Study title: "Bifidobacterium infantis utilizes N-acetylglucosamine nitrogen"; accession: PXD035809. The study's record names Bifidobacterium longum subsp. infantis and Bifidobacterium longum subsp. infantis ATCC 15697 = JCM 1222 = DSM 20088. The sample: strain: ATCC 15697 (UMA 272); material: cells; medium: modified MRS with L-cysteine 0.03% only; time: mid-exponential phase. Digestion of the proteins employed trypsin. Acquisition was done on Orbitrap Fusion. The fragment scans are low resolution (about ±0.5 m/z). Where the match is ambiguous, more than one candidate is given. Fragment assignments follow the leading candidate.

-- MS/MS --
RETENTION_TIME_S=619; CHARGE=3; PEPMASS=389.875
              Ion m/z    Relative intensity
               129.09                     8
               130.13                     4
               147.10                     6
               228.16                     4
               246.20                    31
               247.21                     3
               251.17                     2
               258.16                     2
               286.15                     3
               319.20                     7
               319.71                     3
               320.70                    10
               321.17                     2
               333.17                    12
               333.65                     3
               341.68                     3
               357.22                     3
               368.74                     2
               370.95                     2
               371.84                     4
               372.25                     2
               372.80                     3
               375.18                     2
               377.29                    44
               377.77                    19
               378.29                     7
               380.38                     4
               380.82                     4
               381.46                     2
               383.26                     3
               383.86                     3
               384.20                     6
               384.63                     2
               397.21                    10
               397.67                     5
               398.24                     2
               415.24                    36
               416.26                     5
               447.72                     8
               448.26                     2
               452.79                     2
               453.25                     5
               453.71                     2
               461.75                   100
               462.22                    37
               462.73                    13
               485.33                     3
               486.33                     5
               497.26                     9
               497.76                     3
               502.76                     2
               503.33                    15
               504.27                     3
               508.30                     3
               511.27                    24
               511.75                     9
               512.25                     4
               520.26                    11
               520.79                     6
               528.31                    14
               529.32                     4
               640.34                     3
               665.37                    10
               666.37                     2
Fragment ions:
m/z 147.10: y1 +K
m/z 246.20: y2 +V
m/z 375.18: y3 +E
m/z 503.33: y4 +Q
m/z 640.34: y5 +H
m/z 320.70: y5^2+
m/z 377.29: y6^2+ +I
m/z 286.15: b2 +RE
m/z 415.24: b3 +E
m/z 528.31: b4 +I
m/z 665.37: b5 +H
m/z 333.17: b5^2+
m/z 461.75: b7^2+ +QE
m/z 511.75: b8^2+ +V
m/z 228.16: y2-H2O
m/z 357.22: y3-H2O
m/z 497.26: y8-H2O^2+
m/z 258.16: a2
m/z 129.09: y1-H2O or a1
m/z 397.21: b3-H2O or b6^2+
m/z 416.26: b3 13C
m/z 504.27: y4 13C
m/z 529.32: b4 13C
m/z 666.37: b5 13C
Suggested sequence: REEIHQEVK (0.99)
Mods: none | Intensity explained: 60% | Source protein: L-lactate dehydrogenase 2 (ldh2, P0CW93) | Protein's organism: Bifidobacterium longum | Residues whose order the peaks leave open: R1-E2